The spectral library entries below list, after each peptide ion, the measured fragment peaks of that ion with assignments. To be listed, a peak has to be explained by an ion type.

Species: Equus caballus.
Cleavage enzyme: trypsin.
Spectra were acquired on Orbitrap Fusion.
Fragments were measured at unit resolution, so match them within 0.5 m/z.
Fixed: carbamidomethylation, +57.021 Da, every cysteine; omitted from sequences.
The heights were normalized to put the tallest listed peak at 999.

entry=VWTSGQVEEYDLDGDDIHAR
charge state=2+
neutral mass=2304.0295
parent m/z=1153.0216
Product m/z	I	annotation
1010.62	999	y18^2+
783.38	965	y7
898.45	850	y8
1547.51	805	y13
1548.52	684	y13 13C
1126.37	611	y10
960.09	602	y17^2+
1418.53	499	y12
1289.49	450	y11
496.29	427	y4
1522.50	400	b13
611.31	380	y5
1419.52	375	y12 13C
1290.46	344	y11 13C
1127.45	321	y10 13C
784.48	315	y7 13C
758.41	260	b7
1523.60	254	b13 13C
1001.58	248	y18-H2O^2+
1143.92	243	prec-H2O^2+
1016.39	233	b9
383.31	227	y3
1646.63	210	y14
998.43	210	b9-H2O
1294.47	205	b11
899.41	190	y8 13C
Confidence: 99%

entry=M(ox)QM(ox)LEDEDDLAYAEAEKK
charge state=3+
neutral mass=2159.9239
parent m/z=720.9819
Product m/z	I	annotation
943.56	999	y16^2+
870.04	924	y15^2+
813.54	521	y14^2+
691.54	411	y12^2+
749.04	357	y13^2+
909.43	219	y8 or b7
647.25	212	b5-H2O
662.50	208	b11^2+
604.43	162	y5
779.51	160	b13^2+
1139.27	154	b9
Confidence: 99%